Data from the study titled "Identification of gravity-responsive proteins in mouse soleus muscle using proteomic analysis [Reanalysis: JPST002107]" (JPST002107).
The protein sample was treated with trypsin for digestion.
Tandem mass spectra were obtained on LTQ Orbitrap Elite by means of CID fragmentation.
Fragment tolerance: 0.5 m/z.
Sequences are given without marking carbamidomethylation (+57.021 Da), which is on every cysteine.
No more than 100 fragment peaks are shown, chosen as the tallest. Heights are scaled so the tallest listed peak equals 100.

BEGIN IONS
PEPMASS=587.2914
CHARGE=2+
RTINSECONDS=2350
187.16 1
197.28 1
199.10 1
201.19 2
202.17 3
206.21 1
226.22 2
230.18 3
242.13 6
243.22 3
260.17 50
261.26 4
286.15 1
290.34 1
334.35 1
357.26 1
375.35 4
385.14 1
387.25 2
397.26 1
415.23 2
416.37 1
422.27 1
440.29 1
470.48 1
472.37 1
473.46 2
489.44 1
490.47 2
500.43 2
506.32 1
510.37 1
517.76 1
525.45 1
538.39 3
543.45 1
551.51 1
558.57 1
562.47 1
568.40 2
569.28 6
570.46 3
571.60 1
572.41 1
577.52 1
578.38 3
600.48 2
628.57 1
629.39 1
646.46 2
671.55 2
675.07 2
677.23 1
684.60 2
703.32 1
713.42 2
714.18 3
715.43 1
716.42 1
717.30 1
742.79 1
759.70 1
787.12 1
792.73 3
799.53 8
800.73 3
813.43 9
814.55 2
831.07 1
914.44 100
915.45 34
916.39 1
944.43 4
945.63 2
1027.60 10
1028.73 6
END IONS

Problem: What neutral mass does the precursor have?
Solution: The expression (m/z − 1.00728) × 2 evaluates to 1172.568 Da.

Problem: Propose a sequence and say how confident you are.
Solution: [-17.0265]-QSSEIRDDIK [0.99]

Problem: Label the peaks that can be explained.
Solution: 260.17 = y2, 375.35 = y3, 415.23 = b4, 473.46 = y4-17, 500.43 = a5, 578.38 = precursor-18(2+), 646.46 = y5, 684.60 = b6, 799.53 = b7, 914.44 = b8, 915.45 = b8 M+1, 1027.60 = b9, 1028.73 = b9 M+1

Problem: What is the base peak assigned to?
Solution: What appears at m/z 914.44 is b8, namely the first 8 residues (QSSEIRDD), charge 1+.